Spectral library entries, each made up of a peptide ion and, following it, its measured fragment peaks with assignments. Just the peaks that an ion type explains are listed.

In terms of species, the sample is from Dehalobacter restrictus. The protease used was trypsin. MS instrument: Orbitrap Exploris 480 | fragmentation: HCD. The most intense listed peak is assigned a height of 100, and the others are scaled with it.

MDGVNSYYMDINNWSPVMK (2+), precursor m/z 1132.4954
129.102:20 [y1-H2O]
130.086:5 [y1-NH3]
136.076:21 [immonium Y]
147.113:10 [y1]
157.097:4 [internal GV]
169.133:5 [internal PV-CO]
197.128:11 [internal PV]
202.082:10 [internal NS]
219.080:4 [a2]
247.075:25 [b2]
260.143:4 [y2-H2O]
271.141:7 [internal GVN]
272.125:10 [internal DGV]
278.154:30 [y2]
284.161:6 [internal SPV]
304.096:57 [b3]
328.169:7 [internal PVM]
347.135:5 [internal NSY-H2O]
365.145:12 [internal NSY]
375.170:34 [a4]
377.222:5 [y3]
386.167:6 [internal DGVN]
403.164:11 [b4]
410.138:5 [internal YMD]
415.171:4 [internal NNW]
474.274:100 [y4]
500.179:6 [b5-NH3]
517.207:8 [b5]
543.295:5 [y5-H2O]
561.306:57 [y5]
586.229:6 [b6-H2O]
587.214:6 [b6-NH3]
604.239:6 [b6]
747.386:17 [y6]
749.290:6 [b7-H2O]
750.277:5 [b7-NH3]
861.431:15 [y7]
913.343:5 [b8-NH3]
958.447:5 [y8-NH3]
975.471:31 [y8]
1088.555:20 [y9]
1203.583:30 [y10]
1334.623:34 [y11]
1480.658:4 [y12-NH3]
1497.686:38 [y12]
1660.750:11 [y13]
1747.781:8 [y14]
1861.819:6 [y15]
Probability: 99%

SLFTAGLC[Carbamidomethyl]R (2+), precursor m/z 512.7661
120.081:66 [immonium F]
133.043:2 [immonium C(cam)]
145.097:1 [internal TA-CO]
155.081:3 [internal TA-H2O]
158.092:1 [y1-NH3]
173.093:2 [internal TA]
173.128:100 [a2]
175.119:9 [y1]
201.123:35 [b2]
221.129:13 [internal FT-CO]
231.113:7 [internal FT-H2O]
233.165:2 [internal LF-CO]
249.124:9 [internal FT]
261.160:1 [internal LF]
318.123:8 [y2-NH3]
331.143:1 [internal GLC[Carbamidomethyl]]
335.149:4 [y2]
348.191:4 [b3]
403.702:6 [y7-H2O++]
448.232:4 [y3]
502.266:1 [b5-H2O]
505.255:41 [y4]
559.266:3 [y5-NH3]
576.292:59 [y5]
659.329:3 [y6-H2O]
660.317:2 [y6-NH3]
677.339:66 [y6]
806.397:9 [y7-H2O]
824.408:66 [y7]
Probability: 99%